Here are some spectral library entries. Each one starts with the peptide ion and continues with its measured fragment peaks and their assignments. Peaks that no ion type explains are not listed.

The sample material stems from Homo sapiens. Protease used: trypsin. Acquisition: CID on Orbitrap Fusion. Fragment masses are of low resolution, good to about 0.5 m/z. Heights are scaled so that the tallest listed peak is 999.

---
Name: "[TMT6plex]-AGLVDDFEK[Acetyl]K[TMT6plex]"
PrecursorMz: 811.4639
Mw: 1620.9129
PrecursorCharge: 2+
ms2:
  301.17: 125  # b1
  358.16: 191  # b2
  376.16: 275  # y1
  443.29: 179  # a3
  471.29: 502  # b3
  546.22: 567  # y2
  570.30: 306  # b4
  675.21: 154  # y3
  685.26: 999  # b5
  686.33: 68  # b5 M+1
  800.33: 922  # b6
  802.38: 333  # p-H2O 2+
  822.40: 903  # y4
  823.38: 80  # y4 M+1
  937.52: 994  # y5
  947.35: 130  # b7
  1052.62: 548  # y6
  1076.57: 426  # b8
  1151.63: 365  # y7
  1246.79: 235  # b9 or y8-H2O
  1264.60: 131  # y8
  1321.77: 327  # y9
Reliability: 0.99

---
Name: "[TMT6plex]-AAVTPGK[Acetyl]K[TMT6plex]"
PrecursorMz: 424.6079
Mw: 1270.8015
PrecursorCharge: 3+
ms2:
  326.40: 63  # b5-H2O 2+
  350.84: 999  # y4 2+
  363.79: 22  # b6 2+
  376.35: 190  # y1
  401.45: 41  # y5 2+
  439.74: 86  # b7-H2O 2+
  448.87: 126  # b7 2+
  471.27: 27  # b3
  572.45: 480  # b4
  603.62: 47  # y3
Reliability: 0.98